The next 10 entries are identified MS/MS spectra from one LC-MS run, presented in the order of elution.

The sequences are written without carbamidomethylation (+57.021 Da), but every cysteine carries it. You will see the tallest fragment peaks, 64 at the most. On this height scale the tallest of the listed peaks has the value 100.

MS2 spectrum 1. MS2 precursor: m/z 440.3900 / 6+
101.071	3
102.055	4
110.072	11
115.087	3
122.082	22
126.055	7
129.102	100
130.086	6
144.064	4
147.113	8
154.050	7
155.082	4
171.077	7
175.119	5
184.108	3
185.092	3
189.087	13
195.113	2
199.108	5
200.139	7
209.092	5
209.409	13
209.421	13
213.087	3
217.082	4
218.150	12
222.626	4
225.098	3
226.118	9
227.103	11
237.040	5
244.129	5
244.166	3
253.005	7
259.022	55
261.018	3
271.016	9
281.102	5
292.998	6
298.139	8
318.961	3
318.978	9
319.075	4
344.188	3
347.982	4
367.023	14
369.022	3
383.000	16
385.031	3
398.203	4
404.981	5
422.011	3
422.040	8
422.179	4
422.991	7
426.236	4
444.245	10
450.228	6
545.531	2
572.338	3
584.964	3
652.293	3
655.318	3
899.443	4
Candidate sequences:
#1 SEDKPEAKPGDKQEAKPDDKPEAK	85%
#2 PGDKQEAKPDDKPEAKSEDKPEAK	5%
Different peptides fit this precursor.
Mass error: +1.3 ppm; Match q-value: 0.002; Order not fixed by the main ion series: S1-E2, D3-K8, P9-K16, P17-D18, P21-E22
Assigned peaks for the first candidate: [(101.071, "imm. Q"), (102.055, "imm. E"), (129.102, "y1-H2O"), (130.086, "y1-NH3"), (147.113, "y1"), (189.087, "a2"), (200.139, "y2-H2O"), (217.082, "b2"), (218.150, "y2"), (222.626, "y4(2+)"), (344.188, "y6(2+)"), (426.236, "y4-H2O"), (444.245, "y4"), (450.228, "y8(2+)"), (572.338, "y5"), (584.964, "y16(3+)"), (899.443, "y8")]

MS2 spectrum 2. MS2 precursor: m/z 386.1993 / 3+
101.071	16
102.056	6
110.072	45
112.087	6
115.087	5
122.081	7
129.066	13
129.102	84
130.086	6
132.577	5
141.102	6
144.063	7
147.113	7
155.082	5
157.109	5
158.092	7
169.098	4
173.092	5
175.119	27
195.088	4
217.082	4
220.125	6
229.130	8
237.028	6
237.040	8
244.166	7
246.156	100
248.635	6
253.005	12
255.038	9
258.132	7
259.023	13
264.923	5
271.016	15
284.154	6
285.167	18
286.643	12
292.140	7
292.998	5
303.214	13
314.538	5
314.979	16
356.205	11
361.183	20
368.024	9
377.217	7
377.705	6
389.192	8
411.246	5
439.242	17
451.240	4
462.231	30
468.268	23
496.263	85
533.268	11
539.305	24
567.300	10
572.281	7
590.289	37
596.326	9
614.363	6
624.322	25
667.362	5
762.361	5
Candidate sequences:
#1 RAGPGGAGATDAR	99%
Mass error: +1.4 ppm; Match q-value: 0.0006; From protein: Plectin/eS10 N-terminal domain-containing protein (BOX15_Mlig022851g5, A0A267EKI7); Protein positions: 101-113; Order not fixed by the main ion series: R1-G3, P4-G5
Assigned peaks: [(101.071, "internal AG-CO"), (112.087, "imm. R-NH3"), (129.066, "internal AG"), (155.082, "internal GP"), (157.109, "y1-H2O"), (158.092, "y1-NH3"), (173.092, "internal AT"), (175.119, "y1"), (217.082, "internal TD"), (220.125, "b5(2+)"), (229.130, "y2-NH3"), (246.156, "y2"), (248.635, "b6(2+)"), (258.132, "y5-H2O(2+)"), (284.154, "b7(2+)"), (285.167, "b3"), (286.643, "y6-H2O(2+)"), (361.183, "y3"), (411.246, "a5"), (439.242, "b5"), (462.231, "y4"), (468.268, "a6"), (496.263, "b6"), (533.268, "y5"), (539.305, "a7"), (567.300, "b7"), (572.281, "y6-H2O"), (590.289, "y6"), (596.326, "a8"), (624.322, "b8")]

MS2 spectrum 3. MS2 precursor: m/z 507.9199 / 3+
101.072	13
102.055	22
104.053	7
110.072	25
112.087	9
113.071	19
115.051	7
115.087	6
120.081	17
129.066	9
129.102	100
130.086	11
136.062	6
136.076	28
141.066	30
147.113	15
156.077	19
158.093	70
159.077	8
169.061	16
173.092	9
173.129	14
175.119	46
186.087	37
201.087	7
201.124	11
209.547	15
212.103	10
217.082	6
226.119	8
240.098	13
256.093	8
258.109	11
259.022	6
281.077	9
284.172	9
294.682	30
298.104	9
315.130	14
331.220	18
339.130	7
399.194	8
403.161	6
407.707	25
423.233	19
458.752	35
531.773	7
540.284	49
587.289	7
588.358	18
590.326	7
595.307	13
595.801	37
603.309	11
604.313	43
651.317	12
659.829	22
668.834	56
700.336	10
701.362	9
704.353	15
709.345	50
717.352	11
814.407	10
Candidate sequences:
#1 NAEQYAAADKERR	99%
Mass error: +3.1 ppm; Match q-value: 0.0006; Order not fixed by the main ion series: A7-D9, K10-E11
Assigned peaks: [(101.072, "imm. Q"), (102.055, "imm. E"), (112.087, "imm. R-NH3"), (136.076, "imm. Y"), (158.093, "a2"), (169.061, "b2-NH3"), (173.092, "internal AE-CO"), (175.119, "y1"), (186.087, "b2"), (201.087, "internal AE"), (240.098, "internal EQ-H2O"), (258.109, "internal EQ"), (294.682, "y4(2+)"), (298.104, "b3-NH3"), (315.130, "b3"), (331.220, "y2"), (423.233, "y7(2+)"), (458.752, "y8(2+)"), (531.773, "y9-NH3(2+)"), (540.284, "y9(2+)"), (588.358, "y4"), (595.307, "y10-H2O(2+)"), (595.801, "y10-NH3(2+)"), (604.313, "y10(2+)"), (659.829, "y11-H2O(2+)"), (668.834, "y11(2+)"), (704.353, "y12(2+)")]

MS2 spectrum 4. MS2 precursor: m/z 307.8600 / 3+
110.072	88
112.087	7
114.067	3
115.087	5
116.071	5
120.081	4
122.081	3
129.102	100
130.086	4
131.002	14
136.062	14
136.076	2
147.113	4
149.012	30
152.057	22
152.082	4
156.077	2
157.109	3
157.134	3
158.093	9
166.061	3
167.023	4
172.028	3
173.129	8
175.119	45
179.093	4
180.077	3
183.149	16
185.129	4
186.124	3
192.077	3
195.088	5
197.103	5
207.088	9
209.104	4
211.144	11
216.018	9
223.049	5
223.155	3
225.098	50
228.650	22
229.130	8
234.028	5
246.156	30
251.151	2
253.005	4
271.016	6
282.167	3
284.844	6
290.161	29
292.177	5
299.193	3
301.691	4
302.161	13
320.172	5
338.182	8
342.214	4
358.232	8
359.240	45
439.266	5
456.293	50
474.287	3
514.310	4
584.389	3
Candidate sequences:
#1 HSLKPLAR	99%
Mass error: +2.8 ppm; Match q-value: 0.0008; Order not fixed by the main ion series: H1-S2
Assigned peaks: [(110.072, "imm. H"), (112.087, "imm. R-NH3"), (157.109, "y1-H2O"), (157.134, "internal LA-CO"), (158.093, "y1-NH3"), (175.119, "y1"), (183.149, "internal PL-CO"), (185.129, "internal LA"), (197.103, "a2"), (207.088, "b2-H2O"), (211.144, "internal PL"), (225.098, "b2"), (228.650, "y4(2+)"), (229.130, "y2-NH3"), (246.156, "y2"), (282.167, "b5(2+)"), (320.172, "b3-H2O"), (338.182, "b3"), (342.214, "y3-NH3"), (359.240, "y3"), (439.266, "y4-NH3"), (456.293, "y4"), (584.389, "y5")]

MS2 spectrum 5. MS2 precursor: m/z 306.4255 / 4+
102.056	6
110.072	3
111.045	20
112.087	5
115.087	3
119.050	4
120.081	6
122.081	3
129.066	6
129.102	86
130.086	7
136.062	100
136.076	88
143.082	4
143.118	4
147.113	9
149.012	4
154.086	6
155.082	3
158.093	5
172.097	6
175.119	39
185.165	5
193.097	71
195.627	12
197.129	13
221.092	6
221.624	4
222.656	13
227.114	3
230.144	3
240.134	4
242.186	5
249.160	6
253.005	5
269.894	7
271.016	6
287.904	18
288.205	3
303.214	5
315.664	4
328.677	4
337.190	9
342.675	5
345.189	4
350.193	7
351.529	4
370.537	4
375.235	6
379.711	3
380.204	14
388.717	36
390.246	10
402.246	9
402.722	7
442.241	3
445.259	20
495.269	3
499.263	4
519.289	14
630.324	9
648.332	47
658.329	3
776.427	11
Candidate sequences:
#1 IGYIKEESKR	99%
Mass error: +0.9 ppm; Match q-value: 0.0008; Order not fixed by the main ion series: none
Assigned peaks: [(102.056, "imm. E"), (112.087, "imm. R-NH3"), (136.076, "imm. Y"), (143.118, "a2"), (158.093, "y1-NH3"), (175.119, "y1"), (195.627, "y3(2+)"), (303.214, "y2"), (315.664, "y5-H2O(2+)"), (350.193, "b9(3+)"), (351.529, "y8(3+)"), (370.537, "y9(3+)"), (379.711, "y6-H2O(2+)"), (380.204, "y6-NH3(2+)"), (388.717, "y6(2+)"), (390.246, "y3"), (445.259, "y7(2+)"), (519.289, "y4"), (630.324, "y5-H2O"), (648.332, "y5"), (776.427, "y6")]

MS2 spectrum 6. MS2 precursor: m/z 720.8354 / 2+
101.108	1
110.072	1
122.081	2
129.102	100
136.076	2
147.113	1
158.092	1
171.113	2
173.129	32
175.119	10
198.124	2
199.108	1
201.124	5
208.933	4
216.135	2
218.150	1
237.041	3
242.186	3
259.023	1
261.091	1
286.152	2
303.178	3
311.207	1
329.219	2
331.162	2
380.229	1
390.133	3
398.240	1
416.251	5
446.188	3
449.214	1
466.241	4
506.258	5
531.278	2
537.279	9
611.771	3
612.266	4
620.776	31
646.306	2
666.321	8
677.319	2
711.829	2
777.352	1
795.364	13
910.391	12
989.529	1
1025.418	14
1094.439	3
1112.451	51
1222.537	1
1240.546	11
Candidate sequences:
#1 SLKSDDEEAYQR	99%
Mass error: +2.4 ppm; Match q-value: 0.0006; Order not fixed by the main ion series: none
Assigned peaks: [(101.108, "imm. K"), (136.076, "imm. Y"), (158.092, "y1-NH3"), (173.129, "a2"), (175.119, "y1"), (198.124, "internal KS-H2O"), (201.124, "b2"), (216.135, "internal KS"), (242.186, "internal LK"), (286.152, "y2-NH3"), (303.178, "y2"), (311.207, "b3-H2O"), (329.219, "b3"), (331.162, "internal KSD"), (398.240, "b4-H2O"), (416.251, "b4"), (446.188, "internal KSDD"), (449.214, "y3-NH3"), (466.241, "y3"), (531.278, "b5"), (537.279, "y4"), (611.771, "y10-H2O(2+)"), (612.266, "y10-NH3(2+)"), (620.776, "y10(2+)"), (646.306, "b6"), (666.321, "y5"), (677.319, "y11(2+)"), (711.829, "parent-H2O(2+)"), (777.352, "y6-H2O"), (795.364, "y6"), (910.391, "y7"), (1025.418, "y8"), (1094.439, "y9-H2O"), (1112.451, "y9"), (1222.537, "y10-H2O"), (1240.546, "y10")]

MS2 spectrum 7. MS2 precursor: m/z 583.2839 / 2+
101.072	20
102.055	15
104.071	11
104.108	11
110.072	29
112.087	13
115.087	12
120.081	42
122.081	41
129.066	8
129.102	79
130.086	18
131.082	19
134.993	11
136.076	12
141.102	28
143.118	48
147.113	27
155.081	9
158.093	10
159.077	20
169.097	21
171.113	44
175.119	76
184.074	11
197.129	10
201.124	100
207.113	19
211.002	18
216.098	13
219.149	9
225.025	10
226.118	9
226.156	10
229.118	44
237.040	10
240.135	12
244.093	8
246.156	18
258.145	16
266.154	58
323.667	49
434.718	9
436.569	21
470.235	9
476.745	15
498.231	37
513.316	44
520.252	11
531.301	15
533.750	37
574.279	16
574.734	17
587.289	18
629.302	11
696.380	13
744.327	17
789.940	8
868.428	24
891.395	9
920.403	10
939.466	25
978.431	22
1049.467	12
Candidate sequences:
#1 VASFDDERAR	99%
Mass error: +0.8 ppm; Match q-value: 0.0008; Order not fixed by the main ion series: F4-D5, E7-R8
Assigned peaks: [(102.055, "imm. E"), (112.087, "imm. R-NH3"), (120.081, "imm. F"), (143.118, "a2"), (158.093, "y1-NH3"), (171.113, "b2"), (175.119, "y1"), (240.135, "b3-H2O"), (246.156, "y2"), (258.145, "b3"), (323.667, "y5(2+)"), (498.231, "y8(2+)"), (531.301, "y4"), (533.750, "y9(2+)"), (574.279, "parent-H2O(2+)"), (629.302, "y5-NH3"), (744.327, "y6-NH3"), (891.395, "y7-NH3"), (920.403, "b8"), (978.431, "y8-NH3"), (1049.467, "y9-NH3")]

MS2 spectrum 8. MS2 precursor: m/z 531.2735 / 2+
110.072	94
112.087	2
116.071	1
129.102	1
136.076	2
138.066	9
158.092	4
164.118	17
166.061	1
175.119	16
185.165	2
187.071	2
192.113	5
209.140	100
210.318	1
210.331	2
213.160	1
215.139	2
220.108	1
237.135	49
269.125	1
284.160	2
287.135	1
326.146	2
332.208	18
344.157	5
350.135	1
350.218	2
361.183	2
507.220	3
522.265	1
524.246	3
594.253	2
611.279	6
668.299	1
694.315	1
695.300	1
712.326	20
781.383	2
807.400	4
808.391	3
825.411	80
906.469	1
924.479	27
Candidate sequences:
#1 HVLTSYGER	99%
Mass error: +2.2 ppm; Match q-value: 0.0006; Order not fixed by the main ion series: G7-E8
Assigned peaks: [(110.072, "imm. H"), (112.087, "imm. R-NH3"), (136.076, "imm. Y"), (158.092, "y1-NH3"), (175.119, "y1"), (185.165, "internal VL-CO"), (187.071, "internal GE"), (209.140, "a2"), (213.160, "internal VL"), (215.139, "internal LT"), (237.135, "b2"), (287.135, "y2-NH3"), (332.208, "b3-H2O"), (344.157, "y3-NH3"), (350.135, "internal YGE"), (350.218, "b3"), (361.183, "y3"), (507.220, "y4-NH3"), (522.265, "parent-H2O(2+)"), (524.246, "y4"), (594.253, "y5-NH3"), (611.279, "y5"), (694.315, "y6-H2O"), (695.300, "y6-NH3"), (712.326, "y6"), (807.400, "y7-H2O"), (808.391, "y7-NH3"), (825.411, "y7"), (906.469, "y8-H2O"), (924.479, "y8")]

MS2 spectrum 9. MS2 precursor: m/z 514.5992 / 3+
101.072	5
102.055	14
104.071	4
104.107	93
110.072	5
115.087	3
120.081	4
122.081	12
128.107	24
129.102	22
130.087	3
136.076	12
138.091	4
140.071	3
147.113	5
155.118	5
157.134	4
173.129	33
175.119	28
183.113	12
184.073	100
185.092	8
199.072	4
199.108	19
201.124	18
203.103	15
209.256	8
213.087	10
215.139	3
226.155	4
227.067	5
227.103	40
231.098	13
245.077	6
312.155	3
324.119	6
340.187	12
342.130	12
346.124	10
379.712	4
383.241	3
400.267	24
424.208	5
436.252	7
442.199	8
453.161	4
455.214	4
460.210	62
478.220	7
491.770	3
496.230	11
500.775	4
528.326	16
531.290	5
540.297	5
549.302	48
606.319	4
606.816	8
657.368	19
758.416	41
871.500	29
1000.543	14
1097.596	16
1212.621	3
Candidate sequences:
#1 VTEDPELTEQPKR	99%
Mass error: +1.6 ppm; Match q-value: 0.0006; Order not fixed by the main ion series: V1-T2, P11-K12
Assigned peaks: [(101.072, "imm. Q"), (102.055, "imm. E"), (173.129, "a2"), (175.119, "y1"), (183.113, "b2-H2O"), (201.124, "b2"), (312.155, "b3-H2O"), (324.119, "internal EDP-H2O"), (340.187, "internal PEL"), (342.130, "internal EDP"), (346.124, "internal TED"), (379.712, "y6(2+)"), (383.241, "y3-NH3"), (400.267, "y3"), (436.252, "y7(2+)"), (455.214, "internal DPEL"), (491.770, "y8-H2O(2+)"), (500.775, "y8(2+)"), (528.326, "y4"), (540.297, "y9-H2O(2+)"), (549.302, "y9(2+)"), (606.816, "y10(2+)"), (657.368, "y5"), (758.416, "y6"), (871.500, "y7"), (1000.543, "y8"), (1097.596, "y9"), (1212.621, "y10")]

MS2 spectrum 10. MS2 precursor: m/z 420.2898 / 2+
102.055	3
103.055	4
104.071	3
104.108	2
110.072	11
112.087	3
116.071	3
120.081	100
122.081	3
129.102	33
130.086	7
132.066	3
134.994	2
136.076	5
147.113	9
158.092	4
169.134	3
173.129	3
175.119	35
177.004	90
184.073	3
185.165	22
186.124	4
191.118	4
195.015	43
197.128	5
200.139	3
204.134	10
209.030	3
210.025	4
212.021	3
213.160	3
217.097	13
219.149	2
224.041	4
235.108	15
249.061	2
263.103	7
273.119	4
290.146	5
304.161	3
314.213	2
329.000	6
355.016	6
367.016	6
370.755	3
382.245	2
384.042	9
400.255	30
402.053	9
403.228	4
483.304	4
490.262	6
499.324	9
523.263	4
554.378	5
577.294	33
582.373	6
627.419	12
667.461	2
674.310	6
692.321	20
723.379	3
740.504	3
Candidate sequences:
#1 VIKVPVGK	99%
Mass error: +1.2 ppm; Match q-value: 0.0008; Order not fixed by the main ion series: P5-V6
Assigned peaks: [(129.102, "y1-H2O"), (130.086, "y1-NH3"), (147.113, "y1"), (185.165, "a2"), (186.124, "y2-H2O"), (204.134, "y2"), (213.160, "b2"), (314.213, "y6(2+)"), (370.755, "y7(2+)"), (382.245, "y4-H2O"), (400.255, "y4"), (499.324, "y5"), (627.419, "y6"), (740.504, "y7")]

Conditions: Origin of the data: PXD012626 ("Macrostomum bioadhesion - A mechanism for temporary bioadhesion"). The analysed material came from Macrostomum lignano. Recorded for this sample: strain: DV1. Digested with trypsin. For these measurements the instrument was Q Exactive and fragmentation was done by HCD.